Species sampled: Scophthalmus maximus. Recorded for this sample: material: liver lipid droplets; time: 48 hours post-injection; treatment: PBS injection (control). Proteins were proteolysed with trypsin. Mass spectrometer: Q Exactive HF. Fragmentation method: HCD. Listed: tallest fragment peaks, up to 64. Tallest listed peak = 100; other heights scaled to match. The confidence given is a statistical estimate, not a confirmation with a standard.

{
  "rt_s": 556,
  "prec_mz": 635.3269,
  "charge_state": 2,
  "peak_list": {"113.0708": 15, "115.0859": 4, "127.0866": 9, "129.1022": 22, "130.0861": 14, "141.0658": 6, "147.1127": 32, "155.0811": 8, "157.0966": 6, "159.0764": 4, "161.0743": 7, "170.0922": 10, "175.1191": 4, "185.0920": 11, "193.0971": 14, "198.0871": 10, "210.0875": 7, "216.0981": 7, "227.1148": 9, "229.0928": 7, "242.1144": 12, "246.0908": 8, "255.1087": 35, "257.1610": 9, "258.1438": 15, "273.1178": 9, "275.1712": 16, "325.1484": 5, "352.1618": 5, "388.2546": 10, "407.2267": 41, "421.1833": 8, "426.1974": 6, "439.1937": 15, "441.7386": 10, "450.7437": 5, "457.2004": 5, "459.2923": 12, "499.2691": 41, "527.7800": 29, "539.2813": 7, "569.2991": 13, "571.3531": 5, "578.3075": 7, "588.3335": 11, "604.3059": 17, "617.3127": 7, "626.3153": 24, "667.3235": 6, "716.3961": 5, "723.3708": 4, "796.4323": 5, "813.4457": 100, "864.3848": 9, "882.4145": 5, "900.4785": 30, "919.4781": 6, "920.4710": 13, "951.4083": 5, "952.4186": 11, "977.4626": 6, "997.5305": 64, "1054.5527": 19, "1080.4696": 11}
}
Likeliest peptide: GGTGPSPQEAIQK
Match confidence: 99%
Alternatives: nothing close
Modifications: none | Calculated monoisotopic mass: 1268.6361 Da | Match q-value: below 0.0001 | Protein: Putative charged multivesicular body protein 4c-like (LOC118316834, A0A2U9BZ70) | Neutral mass: 1268.639 Da | Order not fixed by the main ion series: none
Interpreted peaks:
- 147.1127: y1
- 275.1712: y2
- 388.2546: y3
- 459.2923: y4
- 588.3335: y5
- 716.3961: y6
- 813.4457: y7
- 407.2267: y7++
- 900.4785: y8
- 450.7437: y8++
- 997.5305: y9
- 499.2691: y9++
- 1054.5527: y10
- 527.7800: y10++
- 578.3075: y11++
- 216.0981: b3
- 273.1178: b4
- 457.2004: b6
- 129.1022: y1-H2O
- 130.0861: y1-NH3
- 257.1610: y2-H2O
- 258.1438: y2-NH3
- 441.7386: y8-H2O++
- 569.2991: y11-H2O++
- 198.0871: b3-H2O
- 255.1087: b4-H2O
- 352.1618: b5-H2O
- 439.1937: b6-H2O
- 864.3848: b10-H2O
- 977.4626: b11-H2O
- 626.3153: prec-H2O++
- 127.0866: int. GP-CO
- 141.0658: int. GT-H2O
- 155.0811: int. GP
- 157.0966: int. PS-CO
- 159.0764: int. GT
- 185.0920: int. PS
- 242.1144: int. GPS
- 426.1974: int. PQEA
- 539.2813: int. PQEAI